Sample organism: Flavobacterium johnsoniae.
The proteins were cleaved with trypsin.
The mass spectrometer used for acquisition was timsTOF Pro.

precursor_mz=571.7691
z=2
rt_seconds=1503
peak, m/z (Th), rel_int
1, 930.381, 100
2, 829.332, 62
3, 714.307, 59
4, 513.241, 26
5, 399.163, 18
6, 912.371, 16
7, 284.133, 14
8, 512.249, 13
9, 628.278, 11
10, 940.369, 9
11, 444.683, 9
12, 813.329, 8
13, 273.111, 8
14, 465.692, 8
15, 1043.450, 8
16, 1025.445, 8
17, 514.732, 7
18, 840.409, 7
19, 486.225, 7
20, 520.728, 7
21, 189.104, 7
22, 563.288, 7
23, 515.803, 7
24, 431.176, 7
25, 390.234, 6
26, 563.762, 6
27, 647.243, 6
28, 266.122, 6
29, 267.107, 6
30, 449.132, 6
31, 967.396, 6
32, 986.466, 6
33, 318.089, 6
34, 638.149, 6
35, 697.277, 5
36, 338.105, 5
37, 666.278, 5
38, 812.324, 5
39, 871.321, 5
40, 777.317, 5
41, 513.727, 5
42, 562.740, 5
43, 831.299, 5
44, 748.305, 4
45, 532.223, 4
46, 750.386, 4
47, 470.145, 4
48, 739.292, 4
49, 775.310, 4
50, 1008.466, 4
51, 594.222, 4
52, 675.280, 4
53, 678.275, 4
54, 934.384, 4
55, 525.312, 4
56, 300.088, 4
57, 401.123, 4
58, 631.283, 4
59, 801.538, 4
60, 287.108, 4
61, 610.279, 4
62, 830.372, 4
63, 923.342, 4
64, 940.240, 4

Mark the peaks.
  284.133 y2
  399.163 y3
  512.249 y4
  714.307 y6
  829.332 y7
  930.381 y8
  465.692 y8++
  1043.450 y9
  631.283 b6
  267.107 y2-NH3
  697.277 y6-NH3
  912.371 y8-H2O
  1025.445 y9-H2O
  513.727 y9-NH3++
  431.176 DSDL internal

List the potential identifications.
VLTDSDLDQH
Est. probability: 0.99

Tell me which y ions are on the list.
y2, y3, y4, y6, y7, y8 and y9.

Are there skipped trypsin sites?
Missed cleavages: none.